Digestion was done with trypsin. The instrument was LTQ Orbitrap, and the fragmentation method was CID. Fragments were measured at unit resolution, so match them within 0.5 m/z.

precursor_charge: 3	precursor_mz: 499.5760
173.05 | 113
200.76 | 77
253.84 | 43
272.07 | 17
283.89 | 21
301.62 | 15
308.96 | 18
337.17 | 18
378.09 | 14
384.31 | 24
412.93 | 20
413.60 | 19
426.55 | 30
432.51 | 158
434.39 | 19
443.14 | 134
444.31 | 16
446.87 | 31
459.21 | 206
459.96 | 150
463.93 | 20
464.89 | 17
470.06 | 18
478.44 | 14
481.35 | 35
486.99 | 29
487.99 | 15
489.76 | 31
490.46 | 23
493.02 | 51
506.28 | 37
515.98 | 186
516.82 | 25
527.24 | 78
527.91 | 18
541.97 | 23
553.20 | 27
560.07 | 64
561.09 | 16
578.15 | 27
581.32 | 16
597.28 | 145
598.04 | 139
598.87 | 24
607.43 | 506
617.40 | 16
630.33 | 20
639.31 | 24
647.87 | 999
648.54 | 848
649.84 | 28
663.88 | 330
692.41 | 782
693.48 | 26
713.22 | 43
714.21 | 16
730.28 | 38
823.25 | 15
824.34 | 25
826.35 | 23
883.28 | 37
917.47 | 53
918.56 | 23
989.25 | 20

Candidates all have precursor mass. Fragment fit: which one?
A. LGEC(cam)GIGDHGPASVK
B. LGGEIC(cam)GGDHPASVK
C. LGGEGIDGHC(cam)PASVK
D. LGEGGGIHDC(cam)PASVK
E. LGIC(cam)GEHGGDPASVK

Answer E: LGIC(cam)GEHGGDPASVK.

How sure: 0.99
Labelled peaks:
- y8, 730.28
- y11++, 527.24
- y12++, 607.43
- y13++, 663.88
- y13+++, 443.14
- y14++, 692.41
- b6, 630.33
- b7++, 384.31
- b8, 824.34
- b9-H2O++, 432.51